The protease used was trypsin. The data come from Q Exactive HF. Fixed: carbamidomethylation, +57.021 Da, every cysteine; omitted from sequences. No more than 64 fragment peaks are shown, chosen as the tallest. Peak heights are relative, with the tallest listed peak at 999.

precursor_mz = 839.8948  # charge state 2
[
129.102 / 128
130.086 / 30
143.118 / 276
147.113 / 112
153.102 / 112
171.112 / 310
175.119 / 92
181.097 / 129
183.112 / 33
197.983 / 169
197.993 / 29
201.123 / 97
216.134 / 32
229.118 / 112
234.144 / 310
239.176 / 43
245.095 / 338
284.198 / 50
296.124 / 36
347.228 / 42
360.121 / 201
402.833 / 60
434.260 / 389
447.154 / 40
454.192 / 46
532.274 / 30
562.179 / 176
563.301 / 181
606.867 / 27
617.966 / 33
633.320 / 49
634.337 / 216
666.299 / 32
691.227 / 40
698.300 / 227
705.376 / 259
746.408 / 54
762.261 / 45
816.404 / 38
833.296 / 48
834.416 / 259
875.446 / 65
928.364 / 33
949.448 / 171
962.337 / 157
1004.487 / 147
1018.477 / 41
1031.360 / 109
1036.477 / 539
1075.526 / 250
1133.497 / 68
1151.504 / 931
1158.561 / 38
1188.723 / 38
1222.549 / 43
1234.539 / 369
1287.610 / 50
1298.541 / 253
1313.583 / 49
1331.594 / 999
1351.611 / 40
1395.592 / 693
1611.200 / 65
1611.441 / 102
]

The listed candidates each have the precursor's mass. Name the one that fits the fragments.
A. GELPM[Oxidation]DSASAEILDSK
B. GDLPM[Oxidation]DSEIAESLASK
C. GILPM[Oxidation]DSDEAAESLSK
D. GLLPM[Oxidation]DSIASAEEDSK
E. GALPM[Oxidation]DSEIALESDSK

C, GILPM[Oxidation]DSDEAAESLSK.

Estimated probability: 99%
Peak annotations:
y1 147.11
y2 234.14
y3 347.23
y4 434.26
y5 563.30
y6 634.34
y7 705.38
y8 834.42
y9 949.45
y10 1036.48
y11 1151.50
y12 1298.54
y13 1395.59
y13++ 698.30
b2 171.11
b3 284.20
y1-H2O 129.10
y1-NH3 130.09
y2-H2O 216.13
y8-H2O 816.40
y11-H2O 1133.50
y12-CH4SO 1234.54
y13-CH4SO 1331.59
y13-CH4SO++ 666.30
b2-H2O 153.10
a2 143.12
SL-H2O internal 183.11
SL internal 201.12
PM[Oxidation] internal 245.10
PM[Oxidation]D internal 360.12
PM[Oxidation]DS internal 447.15
PM[Oxidation]DSD internal 562.18
PM[Oxidation]DSDE internal 691.23
Probable second peptide in the scan: EVVEM[Oxidation]AEELTVEER (2+, m/z 839.89): y1 175.12, b2 229.12, y4 532.27, y5 633.32, y7 875.45, y8 1004.49, y9 1075.53